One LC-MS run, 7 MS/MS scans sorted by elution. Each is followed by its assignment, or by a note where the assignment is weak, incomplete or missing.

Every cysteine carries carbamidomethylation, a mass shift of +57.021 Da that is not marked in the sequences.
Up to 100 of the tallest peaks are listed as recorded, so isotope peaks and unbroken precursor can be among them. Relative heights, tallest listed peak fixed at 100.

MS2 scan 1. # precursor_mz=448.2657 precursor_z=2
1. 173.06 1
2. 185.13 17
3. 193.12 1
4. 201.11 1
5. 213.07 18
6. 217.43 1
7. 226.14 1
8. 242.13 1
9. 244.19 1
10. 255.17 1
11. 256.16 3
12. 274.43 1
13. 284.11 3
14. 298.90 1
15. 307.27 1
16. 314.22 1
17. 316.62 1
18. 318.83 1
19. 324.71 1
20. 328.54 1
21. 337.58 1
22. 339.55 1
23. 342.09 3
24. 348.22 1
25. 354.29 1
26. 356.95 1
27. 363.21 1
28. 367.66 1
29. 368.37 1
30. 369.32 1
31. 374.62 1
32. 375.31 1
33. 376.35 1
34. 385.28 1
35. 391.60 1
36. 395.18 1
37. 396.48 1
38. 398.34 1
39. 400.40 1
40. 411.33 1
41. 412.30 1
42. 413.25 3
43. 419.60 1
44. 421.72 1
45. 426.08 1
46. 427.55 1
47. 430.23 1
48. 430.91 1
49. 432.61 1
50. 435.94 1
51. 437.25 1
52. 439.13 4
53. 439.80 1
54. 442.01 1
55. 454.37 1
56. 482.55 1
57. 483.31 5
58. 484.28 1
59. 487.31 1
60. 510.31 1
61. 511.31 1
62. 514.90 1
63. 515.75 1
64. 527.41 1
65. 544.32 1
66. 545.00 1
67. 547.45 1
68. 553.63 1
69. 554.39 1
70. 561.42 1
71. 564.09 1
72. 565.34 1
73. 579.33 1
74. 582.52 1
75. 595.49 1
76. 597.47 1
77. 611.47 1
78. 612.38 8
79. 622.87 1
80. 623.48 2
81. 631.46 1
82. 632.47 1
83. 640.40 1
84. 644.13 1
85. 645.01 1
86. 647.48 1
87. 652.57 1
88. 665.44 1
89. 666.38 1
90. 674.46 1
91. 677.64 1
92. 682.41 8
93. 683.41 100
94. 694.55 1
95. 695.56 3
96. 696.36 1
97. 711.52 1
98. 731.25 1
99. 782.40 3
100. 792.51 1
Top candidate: LVAENIAR[Label:13C(6)15N(4)]
Chance of being right: 99%
Mods: a heavy SILAC label on R8 | Calculated mass: 894.5162 Da | Mass error: +0.7 ppm | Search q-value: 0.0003
Interpreted peaks: y1 (185.13), b2 (213.07), y2 (256.16), b3 (284.11), y6++ (342.09), b4 (413.25), precursor-H2O++ (439.13), y4 (483.31), y4 13C (484.28), y5 (612.38), y6 (683.41), y7 (782.40)

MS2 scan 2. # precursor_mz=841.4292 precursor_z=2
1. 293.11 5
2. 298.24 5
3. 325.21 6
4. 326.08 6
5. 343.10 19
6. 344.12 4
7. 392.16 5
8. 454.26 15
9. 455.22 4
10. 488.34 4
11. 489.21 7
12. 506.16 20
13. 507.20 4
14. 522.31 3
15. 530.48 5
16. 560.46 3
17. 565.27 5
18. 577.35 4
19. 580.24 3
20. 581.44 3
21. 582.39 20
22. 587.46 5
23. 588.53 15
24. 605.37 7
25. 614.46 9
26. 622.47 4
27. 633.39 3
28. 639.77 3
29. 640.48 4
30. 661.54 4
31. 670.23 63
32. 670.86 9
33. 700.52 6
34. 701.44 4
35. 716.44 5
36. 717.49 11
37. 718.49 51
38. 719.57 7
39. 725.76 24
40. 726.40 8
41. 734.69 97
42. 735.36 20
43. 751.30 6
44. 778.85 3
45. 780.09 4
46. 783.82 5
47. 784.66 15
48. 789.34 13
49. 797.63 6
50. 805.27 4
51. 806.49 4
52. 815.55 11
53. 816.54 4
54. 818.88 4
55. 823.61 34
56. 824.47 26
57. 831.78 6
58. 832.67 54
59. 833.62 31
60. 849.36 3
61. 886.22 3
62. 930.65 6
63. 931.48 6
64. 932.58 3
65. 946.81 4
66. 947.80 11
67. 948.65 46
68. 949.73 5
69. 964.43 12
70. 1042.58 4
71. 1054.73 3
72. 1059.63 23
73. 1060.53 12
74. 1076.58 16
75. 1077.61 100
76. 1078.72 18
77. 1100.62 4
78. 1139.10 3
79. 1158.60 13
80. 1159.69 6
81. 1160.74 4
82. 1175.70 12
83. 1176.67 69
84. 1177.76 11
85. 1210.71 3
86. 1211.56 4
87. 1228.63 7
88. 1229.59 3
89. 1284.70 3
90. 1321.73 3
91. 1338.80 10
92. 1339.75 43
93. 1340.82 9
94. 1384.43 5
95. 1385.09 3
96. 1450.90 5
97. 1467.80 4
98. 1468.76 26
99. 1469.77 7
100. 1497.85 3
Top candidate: NVEYVEDDK[Label:13C(6)15N(2)]QGVLR[Label:13C(6)15N(4)]
Chance of being right: 99%
Mods: a heavy SILAC label on K9 and a heavy SILAC label on R14 | Calculated mass: 1680.8438 Da | Mass error: +0.0 ppm | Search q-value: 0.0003
Interpreted peaks: y2 (298.24), b3-H2O (325.21), b3-NH3 (326.08), b3 (343.10), y4 (454.26), y4 13C (455.22), b4-H2O (488.34), b4-NH3 (489.21), b4 (506.16), b4 13C (507.20), y5-NH3 (565.27), a5 (577.35), y5 (582.39), b5-H2O (587.46), b5 (605.37), y11++ (670.23), y6-H2O (700.52), b6-H2O (716.44), b6-NH3 (717.49), y6 (718.49), y6 13C (719.57), y12++ (734.69), y13++ (784.66), y7-H2O (815.55), precursor-H2O++ (832.67), b7 (849.36), y8 (948.65), y8 13C (949.73), b8 (964.43), y9-H2O (1059.63), y9 (1077.61), y9 13C (1078.72), b9 (1100.62), y10-H2O (1158.60), y10 (1176.67), y10 13C (1177.76), b10-NH3 (1211.56), b10 (1228.63), b10 13C (1229.59), y11-H2O (1321.73), y11 (1339.75), y11 13C (1340.82), y12 (1468.76), b13 (1497.85)

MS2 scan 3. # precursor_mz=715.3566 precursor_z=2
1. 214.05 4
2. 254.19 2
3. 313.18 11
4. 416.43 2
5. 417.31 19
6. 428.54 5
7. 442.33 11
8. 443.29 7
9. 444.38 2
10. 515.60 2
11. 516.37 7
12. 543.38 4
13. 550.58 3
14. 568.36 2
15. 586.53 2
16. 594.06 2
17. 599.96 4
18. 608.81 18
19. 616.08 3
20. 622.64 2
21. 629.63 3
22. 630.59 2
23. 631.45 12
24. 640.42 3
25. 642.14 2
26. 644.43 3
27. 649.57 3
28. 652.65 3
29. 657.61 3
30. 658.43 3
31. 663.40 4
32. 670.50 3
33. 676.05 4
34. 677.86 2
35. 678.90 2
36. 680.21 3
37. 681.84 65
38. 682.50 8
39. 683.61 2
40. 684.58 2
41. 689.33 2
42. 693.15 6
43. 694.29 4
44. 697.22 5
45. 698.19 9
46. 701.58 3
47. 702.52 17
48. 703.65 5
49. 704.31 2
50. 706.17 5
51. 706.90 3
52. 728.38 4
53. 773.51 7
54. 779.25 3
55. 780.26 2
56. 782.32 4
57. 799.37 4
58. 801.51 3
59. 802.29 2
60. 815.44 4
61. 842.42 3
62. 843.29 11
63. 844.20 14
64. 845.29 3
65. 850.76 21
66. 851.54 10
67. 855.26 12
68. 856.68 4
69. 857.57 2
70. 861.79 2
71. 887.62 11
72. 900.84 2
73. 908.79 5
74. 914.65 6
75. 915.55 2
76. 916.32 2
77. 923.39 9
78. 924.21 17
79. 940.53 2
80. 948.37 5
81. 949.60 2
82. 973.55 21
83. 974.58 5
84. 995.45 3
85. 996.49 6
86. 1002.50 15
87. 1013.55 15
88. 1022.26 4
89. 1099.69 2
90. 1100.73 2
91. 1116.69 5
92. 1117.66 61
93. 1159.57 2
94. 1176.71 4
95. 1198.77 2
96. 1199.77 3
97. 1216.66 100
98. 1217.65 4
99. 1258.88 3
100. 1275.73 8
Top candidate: NVVDDNAADVYVK[Label:13C(6)15N(2)]
Chance of being right: 99%
Mods: a heavy SILAC label on K13 | Calculated mass: 1428.6976 Da | Mass error: +0.7 ppm | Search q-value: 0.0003
Interpreted peaks: y2 (254.19), b3 (313.18), y3 (417.31), y4 (516.37), b5 (543.38), y11++ (608.81), y5 (631.45), b6-NH3 (640.42), y6 (702.52), y6 13C (703.65), b7 (728.38), y7 (773.51), b8-NH3 (782.32), b8 (799.37), y8 (887.62), b10-H2O (995.45), b10-NH3 (996.49), y9 (1002.50), b10 (1013.55), y10-H2O (1099.69), y10 (1117.66), b11-NH3 (1159.57), b11 (1176.71), y11 (1216.66), y11 13C (1217.65), b12 (1275.73)

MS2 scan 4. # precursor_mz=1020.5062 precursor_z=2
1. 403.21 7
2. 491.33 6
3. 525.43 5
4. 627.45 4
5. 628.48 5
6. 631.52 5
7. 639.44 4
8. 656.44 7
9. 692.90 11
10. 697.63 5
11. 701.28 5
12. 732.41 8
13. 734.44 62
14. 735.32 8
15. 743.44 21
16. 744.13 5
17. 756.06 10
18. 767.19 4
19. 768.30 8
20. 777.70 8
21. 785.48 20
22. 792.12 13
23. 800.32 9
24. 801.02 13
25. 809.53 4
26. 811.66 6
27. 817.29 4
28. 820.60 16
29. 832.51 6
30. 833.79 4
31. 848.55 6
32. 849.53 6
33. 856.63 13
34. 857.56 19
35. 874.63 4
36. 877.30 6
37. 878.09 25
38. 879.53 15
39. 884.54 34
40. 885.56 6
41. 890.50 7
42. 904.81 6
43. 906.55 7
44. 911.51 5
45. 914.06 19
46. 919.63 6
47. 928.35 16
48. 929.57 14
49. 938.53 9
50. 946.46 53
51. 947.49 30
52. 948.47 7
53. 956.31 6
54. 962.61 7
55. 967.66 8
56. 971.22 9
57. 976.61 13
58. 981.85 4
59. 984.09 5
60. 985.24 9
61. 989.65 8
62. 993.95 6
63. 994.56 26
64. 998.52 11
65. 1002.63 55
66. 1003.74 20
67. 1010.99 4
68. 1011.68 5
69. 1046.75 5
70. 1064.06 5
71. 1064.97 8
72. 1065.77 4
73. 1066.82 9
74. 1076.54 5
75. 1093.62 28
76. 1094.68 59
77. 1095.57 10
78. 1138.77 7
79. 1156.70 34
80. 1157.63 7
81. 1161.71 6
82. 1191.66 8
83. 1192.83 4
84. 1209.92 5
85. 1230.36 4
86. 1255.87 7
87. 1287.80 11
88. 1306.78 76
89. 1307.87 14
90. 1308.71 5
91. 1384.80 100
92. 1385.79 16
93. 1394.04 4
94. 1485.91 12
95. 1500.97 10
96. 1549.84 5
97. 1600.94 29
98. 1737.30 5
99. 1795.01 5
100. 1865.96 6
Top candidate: GLDDEVRVPLPN[Deamidated]GGEMNVK
Chance of being right: 98%
Mods: deamidation on N12 | Calculated mass: 2038.9994 Da | Mass error: -0.7 ppm | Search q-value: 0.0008
Interpreted peaks: y4 (491.33), y12++ (628.48), y7 (734.44), y7 13C (735.32), y14++ (756.06), b7 (785.48), y15++ (820.60), a8 (856.63), y16++ (878.09), b8 (884.54), b8 13C (885.56), y9 (946.46), y9 13C (947.49), precursor-H2O++ (1011.68), b10 (1094.68), b10 13C (1095.57), y11 (1156.70), y11 13C (1157.63), b11 (1191.66), b11 13C (1192.83), y12 (1255.87), b12 (1306.78), b12 13C (1307.87), b15 (1549.84), b17 (1795.01), a18 (1865.96)

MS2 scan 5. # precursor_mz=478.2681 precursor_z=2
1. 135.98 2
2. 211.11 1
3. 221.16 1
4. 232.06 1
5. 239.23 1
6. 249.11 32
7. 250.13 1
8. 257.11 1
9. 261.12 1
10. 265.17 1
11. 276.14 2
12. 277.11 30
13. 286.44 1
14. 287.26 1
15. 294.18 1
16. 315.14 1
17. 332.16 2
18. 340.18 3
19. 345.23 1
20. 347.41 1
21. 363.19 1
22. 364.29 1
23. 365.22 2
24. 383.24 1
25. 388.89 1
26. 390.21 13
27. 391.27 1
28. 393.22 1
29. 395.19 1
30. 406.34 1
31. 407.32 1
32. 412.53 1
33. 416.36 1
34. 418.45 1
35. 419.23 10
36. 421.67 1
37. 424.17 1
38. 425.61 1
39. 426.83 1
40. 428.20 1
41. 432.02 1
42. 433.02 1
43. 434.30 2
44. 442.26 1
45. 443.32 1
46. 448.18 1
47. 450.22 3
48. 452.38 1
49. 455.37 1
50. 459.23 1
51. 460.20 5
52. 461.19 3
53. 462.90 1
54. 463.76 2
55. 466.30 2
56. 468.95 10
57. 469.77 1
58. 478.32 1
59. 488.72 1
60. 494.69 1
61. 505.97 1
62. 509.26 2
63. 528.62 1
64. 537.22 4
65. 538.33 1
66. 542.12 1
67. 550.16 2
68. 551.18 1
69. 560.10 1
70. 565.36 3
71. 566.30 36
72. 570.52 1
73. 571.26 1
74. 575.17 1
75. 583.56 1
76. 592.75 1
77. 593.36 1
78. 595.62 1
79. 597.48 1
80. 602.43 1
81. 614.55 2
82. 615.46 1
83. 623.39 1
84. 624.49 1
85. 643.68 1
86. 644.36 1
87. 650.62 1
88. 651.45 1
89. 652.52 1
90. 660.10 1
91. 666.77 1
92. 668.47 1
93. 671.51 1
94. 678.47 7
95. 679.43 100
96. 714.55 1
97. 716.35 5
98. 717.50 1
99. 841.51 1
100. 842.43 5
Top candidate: LYLFSFR[Label:13C(6)15N(4)]
Chance of being right: 99%
Mods: a heavy SILAC label on R7 | Calculated mass: 954.5203 Da | Mass error: +1.5 ppm | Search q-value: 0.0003
Interpreted peaks: a2 (249.11), b2 (277.11), y5++ (340.18), b3 (390.21), b3 13C (391.27), y3 (419.23), precursor-H2O++ (468.95), a4 (509.26), b4 (537.22), b4 13C (538.33), y4 (566.30), y5 (679.43), y6 (842.43)

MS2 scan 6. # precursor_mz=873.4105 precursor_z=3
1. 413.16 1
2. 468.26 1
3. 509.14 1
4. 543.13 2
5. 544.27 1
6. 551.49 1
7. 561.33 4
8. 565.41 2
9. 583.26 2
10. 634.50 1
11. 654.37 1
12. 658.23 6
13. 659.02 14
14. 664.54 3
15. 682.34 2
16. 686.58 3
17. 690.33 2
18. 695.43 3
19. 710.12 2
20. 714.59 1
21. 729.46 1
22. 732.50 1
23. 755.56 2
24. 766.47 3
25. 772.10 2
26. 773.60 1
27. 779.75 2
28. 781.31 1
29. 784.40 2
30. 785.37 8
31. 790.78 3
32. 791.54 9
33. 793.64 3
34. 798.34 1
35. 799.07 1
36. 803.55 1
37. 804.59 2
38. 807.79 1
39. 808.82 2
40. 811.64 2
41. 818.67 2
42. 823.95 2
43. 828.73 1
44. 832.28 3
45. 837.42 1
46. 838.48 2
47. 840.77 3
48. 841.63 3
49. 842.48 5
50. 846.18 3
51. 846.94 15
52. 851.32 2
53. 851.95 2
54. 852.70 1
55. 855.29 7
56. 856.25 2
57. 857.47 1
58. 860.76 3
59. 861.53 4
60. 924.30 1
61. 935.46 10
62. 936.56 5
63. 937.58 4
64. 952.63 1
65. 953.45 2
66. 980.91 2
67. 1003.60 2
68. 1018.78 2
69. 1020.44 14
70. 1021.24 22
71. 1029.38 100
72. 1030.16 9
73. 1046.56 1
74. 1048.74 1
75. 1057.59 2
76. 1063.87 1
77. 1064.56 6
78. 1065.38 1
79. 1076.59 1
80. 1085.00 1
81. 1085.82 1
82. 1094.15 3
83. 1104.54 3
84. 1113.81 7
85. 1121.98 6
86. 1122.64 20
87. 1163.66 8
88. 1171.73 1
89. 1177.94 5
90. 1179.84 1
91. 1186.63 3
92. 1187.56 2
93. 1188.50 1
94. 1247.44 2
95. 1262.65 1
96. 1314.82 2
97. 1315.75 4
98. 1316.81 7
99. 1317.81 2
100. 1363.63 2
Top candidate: DMQGEPNYSSQIAYEIDK[Label:13C(6)15N(2)]EVQR[Label:13C(6)15N(4)]
Chance of being right: 90%
Mods: a heavy SILAC label on K18 and a heavy SILAC label on R22 | Calculated mass: 2617.2085 Da | Mass error: +0.4 ppm | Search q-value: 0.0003
Interpreted peaks: b5 (561.33), b6 (658.23), y20+++ (791.54), y14++ (842.48), b8 (935.46), b8 13C (936.56), y17-H2O++ (1020.44), y17++ (1029.38), y18++ (1094.15), y19++ (1122.64), y20++ (1186.63)

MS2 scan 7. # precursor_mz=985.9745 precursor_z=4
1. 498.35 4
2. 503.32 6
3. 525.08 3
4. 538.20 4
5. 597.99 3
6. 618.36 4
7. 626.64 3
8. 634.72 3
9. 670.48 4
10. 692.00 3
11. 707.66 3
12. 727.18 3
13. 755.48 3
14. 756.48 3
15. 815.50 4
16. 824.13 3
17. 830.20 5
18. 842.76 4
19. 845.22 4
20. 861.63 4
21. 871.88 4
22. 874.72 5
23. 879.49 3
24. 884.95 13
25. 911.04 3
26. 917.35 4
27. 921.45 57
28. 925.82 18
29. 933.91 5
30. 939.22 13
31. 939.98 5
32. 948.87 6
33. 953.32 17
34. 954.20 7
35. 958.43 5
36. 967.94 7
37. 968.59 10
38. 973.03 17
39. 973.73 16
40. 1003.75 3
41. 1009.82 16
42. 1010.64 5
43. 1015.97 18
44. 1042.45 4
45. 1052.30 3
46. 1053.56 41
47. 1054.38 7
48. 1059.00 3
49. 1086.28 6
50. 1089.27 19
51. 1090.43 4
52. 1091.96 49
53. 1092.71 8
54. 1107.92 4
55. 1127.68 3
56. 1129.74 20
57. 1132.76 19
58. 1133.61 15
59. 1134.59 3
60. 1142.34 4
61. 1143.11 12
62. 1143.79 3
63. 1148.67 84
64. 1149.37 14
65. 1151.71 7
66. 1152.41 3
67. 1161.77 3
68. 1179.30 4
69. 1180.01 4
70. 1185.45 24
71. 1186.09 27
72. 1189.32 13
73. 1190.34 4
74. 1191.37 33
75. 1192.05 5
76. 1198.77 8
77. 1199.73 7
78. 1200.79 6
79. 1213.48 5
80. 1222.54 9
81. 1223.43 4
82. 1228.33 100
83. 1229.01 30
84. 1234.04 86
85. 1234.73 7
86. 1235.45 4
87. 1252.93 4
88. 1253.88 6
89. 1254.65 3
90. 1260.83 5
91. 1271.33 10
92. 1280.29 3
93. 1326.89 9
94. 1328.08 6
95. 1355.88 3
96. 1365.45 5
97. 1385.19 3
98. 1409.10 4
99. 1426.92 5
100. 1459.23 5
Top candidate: IQQQGLDLQTYFQISGQDETQLREQMKDDAEQR selected as M+1
Chance of being right: 50%
Also possible: IQQQGLDLQTYFQISGQDETQLREQ[Deamidated]MKDDAEQR 10%; IQQQGLDLQTYFQISGQDETQ[Deamidated]LREQMKDDAEQR 10%; IQQQGLDLQTYFQISGQ[Deamidated]DETQLREQMKDDAEQR 5%; none of these 25%
Interpreted peaks (best match): b4 (498.35), y4 (503.32), y5 (618.36), y22+++ (884.95), y15++ or y23+++ (939.22), y24+++ (973.03), y26+++ (1053.56), y18++ (1089.27), y27+++ (1091.96), y19++ (1132.76), y29+++ (1148.67), y20++ (1189.32), y30+++ (1191.37), y31+++ (1234.04), y22++ (1326.89)

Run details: Biological source: Staphylococcus aureus subsp. aureus str. Newman. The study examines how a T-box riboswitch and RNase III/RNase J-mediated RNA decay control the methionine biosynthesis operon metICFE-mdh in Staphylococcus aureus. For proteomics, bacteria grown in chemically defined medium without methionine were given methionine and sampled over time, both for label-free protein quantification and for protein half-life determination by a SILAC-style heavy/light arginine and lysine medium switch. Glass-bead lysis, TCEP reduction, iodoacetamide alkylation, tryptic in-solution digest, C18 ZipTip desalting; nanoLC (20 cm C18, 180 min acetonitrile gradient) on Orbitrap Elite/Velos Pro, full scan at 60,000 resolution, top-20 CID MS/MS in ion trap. The proteins underwent trypsin digestion. How were the ions fragmented? By CID. Fragments were measured at unit resolution, so match them within 0.5 m/z.